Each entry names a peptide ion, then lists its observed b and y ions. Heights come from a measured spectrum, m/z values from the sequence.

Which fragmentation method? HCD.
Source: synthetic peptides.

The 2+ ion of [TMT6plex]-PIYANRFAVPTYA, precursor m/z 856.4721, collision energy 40
(253.118, 74) [y2]
(354.166, 12) [y3]
(440.307, 100) [b2]
(451.219, 52) [y4]
(472.779, 58) [b6 2+]
(546.314, 29) [b7 2+]
(581.832, 51) [b8 2+]
(603.370, 84) [b3]
(631.366, 20) [b9 2+]
(674.407, 49) [b4]
(679.893, 13) [b10 2+]
(788.450, 26) [b5]
(1038.537, 13) [y9]
(1109.574, 13) [y10]
(1162.657, 19) [b8]
(1272.637, 15) [y11]
(1385.721, 12) [y12]

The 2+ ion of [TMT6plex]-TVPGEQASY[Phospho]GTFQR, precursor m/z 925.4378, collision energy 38
(175.119, 20) [y1]
(303.178, 6) [y2]
(331.218, 100) [b1]
(430.286, 80) [b2]
(450.246, 7) [y3]
(551.294, 2) [y4]
(584.361, 4) [b4]
(608.315, 6) [y5]
(710.798, 4) [y12 2+]
(713.403, 10) [b5]
(760.332, 1) [y13 2+]
(841.462, 7) [b6]
(851.345, 2) [y6]
(912.499, 6) [b7]
(938.377, 5) [y7]
(999.531, 3) [b8]
(1009.414, 7) [y8]
(1266.515, 1) [y10]
(1420.589, 30) [y12]
(1519.658, 3) [y13]
(1675.757, 2) [b13]

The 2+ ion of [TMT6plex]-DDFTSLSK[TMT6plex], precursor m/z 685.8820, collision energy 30
(345.197, 34) [b1]
(376.276, 42) [y1]
(460.224, 100) [b2]
(463.308, 32) [y2]
(576.392, 13) [y3]
(607.292, 17) [b3]
(663.424, 27) [y4]
(708.340, 19) [b4]
(764.472, 16) [y5]
(795.372, 11) [b5]
(908.456, 18) [b6]
(911.540, 46) [y6]
(995.488, 9) [b7]
(1026.567, 20) [y7]

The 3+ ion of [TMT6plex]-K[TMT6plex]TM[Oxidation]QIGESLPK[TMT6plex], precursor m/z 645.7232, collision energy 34
(237.168, 8) [y2 2+]
(294.218, 4) [b1 2+]
(344.742, 5) [b2 2+]
(376.276, 9) [y1]
(418.259, 4) [b3 2+]
(473.328, 100) [y2]
(482.289, 19) [b4 2+]
(538.831, 17) [b5 2+]
(567.341, 6) [b6 2+]
(586.413, 7) [y3]
(587.428, 5) [b1]
(631.863, 17) [b7 2+]
(673.445, 17) [y4]
(674.871, 2) [y10 2+]
(675.379, 19) [b8 2+]
(688.476, 2) [b2]
(731.921, 9) [b9 2+]
(802.487, 5) [y5]
(859.509, 29) [y6]
(972.593, 3) [y7]

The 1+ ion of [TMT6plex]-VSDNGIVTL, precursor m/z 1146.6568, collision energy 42
(233.150, 4) [y2]
(329.239, 63) [b1]
(416.271, 21) [b2]
(531.298, 100) [b3]
(645.341, 66) [b4]
(702.362, 87) [b5]
(815.446, 12) [b6]
(914.514, 2) [b7]

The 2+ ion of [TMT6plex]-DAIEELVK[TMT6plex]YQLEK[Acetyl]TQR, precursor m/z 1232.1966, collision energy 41
(175.119, 23) [y1]
(303.178, 8) [y2]
(345.197, 100) [b1]
(404.225, 11) [y3]
(416.234, 73) [b2]
(529.318, 35) [b3]
(574.331, 39) [y4]
(658.361, 42) [b4]
(678.911, 9) [b8 2+]
(703.373, 8) [y5]
(760.442, 12) [b9 2+]
(782.456, 4) [y10 2+]
(787.404, 72) [b5]
(816.457, 9) [y6]
(824.472, 7) [b10 2+]
(881.014, 7) [b11 2+]
(900.488, 34) [b6]
(903.520, 3) [y12 2+]
(944.516, 7) [y7]
(999.556, 14) [b7]
(1107.579, 17) [y8]
(1356.814, 6) [b8]
(1464.837, 7) [y9]

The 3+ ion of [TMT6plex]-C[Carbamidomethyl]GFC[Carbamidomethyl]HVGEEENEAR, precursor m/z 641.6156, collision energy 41
(175.119, 28) [y1]
(246.156, 33) [y2]
(375.199, 4) [y3]
(390.201, 15) [b1]
(446.194, 14) [b5 2+]
(447.222, 41) [b2]
(489.242, 14) [y4]
(495.728, 3) [b6 2+]
(524.239, 4) [b7 2+]
(588.760, 3) [b8 2+]
(594.291, 79) [b3]
(618.284, 13) [y5]
(653.281, 3) [b9 2+]
(717.803, 1) [b10 2+]
(747.327, 15) [y6]
(754.321, 100) [b4]
(876.369, 7) [y7]
(891.380, 9) [b5]
(933.391, 79) [y8]
(990.449, 1) [b6]
(1032.459, 26) [y9]
(1169.518, 3) [y10]

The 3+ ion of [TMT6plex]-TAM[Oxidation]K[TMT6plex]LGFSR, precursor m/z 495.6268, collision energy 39
(175.119, 100) [y1]
(262.151, 10) [y2]
(331.218, 28) [b1]
(402.255, 18) [b2]
(409.219, 5) [y3]
(453.778, 14) [b4 2+]
(466.241, 19) [y4]
(468.795, 28) [y6 2+]
(510.320, 17) [b5 2+]
(538.831, 13) [b6 2+]
(579.325, 13) [y5]
(612.365, 6) [b7 2+]
(655.881, 4) [b8 2+]

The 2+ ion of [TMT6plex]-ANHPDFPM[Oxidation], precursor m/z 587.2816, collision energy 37
(166.053, 21) [y1]
(263.106, 98) [y2]
(301.207, 8) [b1]
(325.185, 2) [b4 2+]
(382.698, 100) [b5 2+]
(410.174, 10) [y3]
(415.250, 48) [b2]
(456.232, 13) [b6 2+]
(504.759, 5) [b7 2+]
(552.309, 89) [b3]
(622.254, 3) [y5]
(649.362, 1) [b4]
(764.389, 51) [b5]
(911.457, 10) [b6]

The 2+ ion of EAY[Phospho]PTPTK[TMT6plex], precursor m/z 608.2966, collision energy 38
(201.087, 10) [b2]
(338.216, 5) [y4 2+]
(376.276, 20) [y1]
(386.742, 2) [y5 2+]
(444.117, 9) [b3]
(477.323, 12) [y2]
(508.257, 3) [y6 2+]
(574.376, 100) [y3]
(675.424, 11) [y4]
(772.477, 39) [y5]

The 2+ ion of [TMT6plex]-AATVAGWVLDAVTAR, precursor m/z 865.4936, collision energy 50
(175.119, 79) [y1]
(246.156, 17) [y2]
(301.207, 100) [b1]
(347.204, 10) [y3]
(372.244, 84) [b2]
(446.272, 5) [y4]
(473.292, 94) [b3]
(517.309, 63) [y5]
(572.361, 39) [b4]
(632.336, 3) [y6]
(643.398, 33) [b5]
(700.419, 60) [b6]
(745.420, 2) [y7]
(844.489, 2) [y8]
(886.498, 8) [b7]
(985.567, 2) [b8]
(1087.589, 1) [y10]
(1158.627, 1) [y11]

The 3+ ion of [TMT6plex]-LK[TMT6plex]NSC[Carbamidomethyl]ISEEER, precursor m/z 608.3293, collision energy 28
(175.119, 100) [y1]
(304.162, 49) [y2]
(343.254, 15) [b1]
(350.760, 12) [b2 2+]
(407.781, 14) [b3 2+]
(433.204, 21) [y3]
(451.297, 12) [b4 2+]
(531.312, 55) [b5 2+]
(562.247, 4) [y4]
(587.855, 20) [b6 2+]
(631.371, 29) [b7 2+]
(649.279, 23) [y5]
(695.892, 36) [b8 2+]
(740.867, 16) [y10 2+]
(760.413, 39) [b9 2+]
(762.363, 15) [y6]
(824.934, 31) [b10 2+]
(922.393, 9) [y7]
(1009.425, 11) [y8]
(1123.468, 14) [y9]